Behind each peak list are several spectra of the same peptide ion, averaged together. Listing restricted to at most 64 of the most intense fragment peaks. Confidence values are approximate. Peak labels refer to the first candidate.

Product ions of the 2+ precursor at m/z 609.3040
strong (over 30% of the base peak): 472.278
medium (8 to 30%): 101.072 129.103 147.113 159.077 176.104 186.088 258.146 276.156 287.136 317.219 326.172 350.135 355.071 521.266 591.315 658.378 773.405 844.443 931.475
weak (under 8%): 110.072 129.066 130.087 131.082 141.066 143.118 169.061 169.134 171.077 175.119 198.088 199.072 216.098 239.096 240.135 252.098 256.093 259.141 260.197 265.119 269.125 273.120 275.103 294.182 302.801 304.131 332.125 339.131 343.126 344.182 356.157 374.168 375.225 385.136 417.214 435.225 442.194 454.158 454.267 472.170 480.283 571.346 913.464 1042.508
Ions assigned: y1 (147.113); y2 (276.156); y3 (375.225); y4 (472.278); y5 (571.346); y6 (658.378); y7 (773.405); y8 (844.443); y9 (931.475); b2 (159.077); b3 (287.136); b4 (374.168); y1-H2O (129.103); y1-NH3 (130.087); y2-H2O (258.146); y4-H2O (454.267); y9-H2O (913.464); y10-NH3 (1042.508); y10-H2O²⁺ (521.266); b2-H2O (141.066); b3-H2O (269.125); b4-H2O (356.157); a2 (131.082); a3 (259.141); internal GQ (186.088); internal QS-H2O (198.088); internal QS (216.098); internal GQS (273.120); internal PVE (326.172); immonium Q (101.072)
Top hit: TGQSADSVPVEK (very strong)
Modifications: none
Chemical formula: C50H84N14O21
Calculated monoisotopic mass: 1216.5935 Da
Explained intensity: 70%
Cleavages seen: 10 of 11

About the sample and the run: Origin (species): Escherichia coli. Fragmentation: HCD.